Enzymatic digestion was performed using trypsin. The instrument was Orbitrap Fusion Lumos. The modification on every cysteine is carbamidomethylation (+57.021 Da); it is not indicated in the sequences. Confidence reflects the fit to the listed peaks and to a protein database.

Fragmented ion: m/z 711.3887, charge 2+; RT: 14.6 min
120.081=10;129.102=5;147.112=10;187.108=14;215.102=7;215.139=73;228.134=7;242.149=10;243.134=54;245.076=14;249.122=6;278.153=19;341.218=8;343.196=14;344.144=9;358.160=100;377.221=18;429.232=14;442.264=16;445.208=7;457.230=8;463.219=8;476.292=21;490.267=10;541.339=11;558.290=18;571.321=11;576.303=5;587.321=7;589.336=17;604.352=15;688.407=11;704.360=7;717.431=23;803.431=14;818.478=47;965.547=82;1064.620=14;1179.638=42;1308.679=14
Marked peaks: {"Imm-F": 120.081, "y1-H2O": 129.102, "y1": 147.112, "int DV-CO": 187.108, "int DV": 215.102, "a2": 215.139, "int QV": 228.134, "int LQ": 242.149, "b2": 243.134, "int ED": 245.076, "int FT": 249.122, "y2": 278.153, "int LQV": 341.218, "int TLQ": 343.196, "int EDV": 344.144, "b3": 358.160, "y3": 377.221, "a4": 429.232, "int TLQV": 442.264, "b4": 457.230, "int DVFT": 463.219, "y4": 476.292, "int FTLQ": 490.267, "y5-NH3": 587.321, "y5": 604.352, "y6": 717.431, "y7": 818.478, "y8": 965.547, "y9": 1064.620, "y10": 1179.638, "y11": 1308.679}
Peptide matches:
1. IEDVFTLQVVMK - 99%
Modified residues: none | Calculated monoisotopic mass: 1420.7636 Da | Matched intensity: 87% | Backbone bonds with an ion: 11 of 11 | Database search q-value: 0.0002 | Precursor neutral mass: 1420.763 Da | Residues the ladder does not order: none